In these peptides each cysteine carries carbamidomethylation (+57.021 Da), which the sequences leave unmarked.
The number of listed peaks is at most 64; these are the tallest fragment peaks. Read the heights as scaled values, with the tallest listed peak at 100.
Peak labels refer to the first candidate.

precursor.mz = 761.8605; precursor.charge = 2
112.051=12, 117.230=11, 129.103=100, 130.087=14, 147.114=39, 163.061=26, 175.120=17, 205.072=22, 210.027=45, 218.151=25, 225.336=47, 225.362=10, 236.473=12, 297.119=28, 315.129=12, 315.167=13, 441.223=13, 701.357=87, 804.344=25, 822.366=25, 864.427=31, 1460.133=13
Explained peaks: 147.11 is y1, 218.15 is y2, 701.36 is y7, 864.43 is y8, 315.13 is b3, 822.37 is b7, 129.10 is y1-H2O, 130.09 is y1-NH3, 315.17 is y3-NH3, 297.12 is b3-H2O, 804.34 is b7-H2O
Sequence: EANTDKYPANSNAK [highly likely, 90%]
Elemental formula: C63H99N19O25
Bond coverage: 5 of 13
Protein: Uracil-DNA glycosylase (UNG1, P12887)
Protein's organism: Saccharomyces cerevisiae
Order not shown by the fragments: E1-N3, T4-K6, P8-N12

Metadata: The study's record names Chlamydomonas reinhardtii and Saccharomyces cerevisiae. Conditions of this sample: material: cell lysate; medium: full medium with 2% glucose; extract: GFP-Trap co-immunoprecipitation, on-bead tryptic digest. Cleaved with trypsin. What were the spectra measured on? Q Exactive HF. Peaks come from MaxQuant's processed lists, in which most multiply charged fragments are given as 1+.